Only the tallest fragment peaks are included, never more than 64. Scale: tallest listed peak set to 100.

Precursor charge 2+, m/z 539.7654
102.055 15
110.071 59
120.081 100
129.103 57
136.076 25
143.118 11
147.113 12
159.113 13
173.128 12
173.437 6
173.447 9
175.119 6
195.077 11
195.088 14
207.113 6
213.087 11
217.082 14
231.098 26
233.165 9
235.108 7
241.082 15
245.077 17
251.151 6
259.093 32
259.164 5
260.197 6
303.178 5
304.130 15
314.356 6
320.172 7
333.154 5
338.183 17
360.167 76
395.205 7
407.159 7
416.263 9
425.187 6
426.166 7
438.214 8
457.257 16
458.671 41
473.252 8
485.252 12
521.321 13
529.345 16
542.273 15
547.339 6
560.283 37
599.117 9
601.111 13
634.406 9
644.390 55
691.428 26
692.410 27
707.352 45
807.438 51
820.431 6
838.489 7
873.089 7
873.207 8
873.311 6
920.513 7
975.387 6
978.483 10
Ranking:
* EEIFSLHGF	99%
Calculated mass: 1077.5131 Da
Share of listed intensity explained: 42%
Cleavages seen: 5 of 8
From protein: Metal cation symporter ZIP8 (SLC39A8, Q9C0K1)
Taxon: Homo sapiens
Observed mass: 1077.516 Da
Residues the ladder does not order: H7-F9
Marked peaks: 102.055 is a1, 110.071 is imm. H, 120.081 is imm. F, 231.098 is a2, 241.082 is b2-H2O, 259.093 is b2, 320.172 is int. SLH-H2O, 338.183 is int. SLH, 360.167 is y3, 395.205 is int. SLHG, 473.252 is y4, 485.252 is int. FSLH, 542.273 is y5-H2O, 560.283 is y5, 707.352 is y6, 820.431 is y7

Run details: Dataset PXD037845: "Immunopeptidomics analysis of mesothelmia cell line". Origin (species): Homo sapiens. Measurement was carried out with no protease digestion. Measured on Orbitrap Fusion.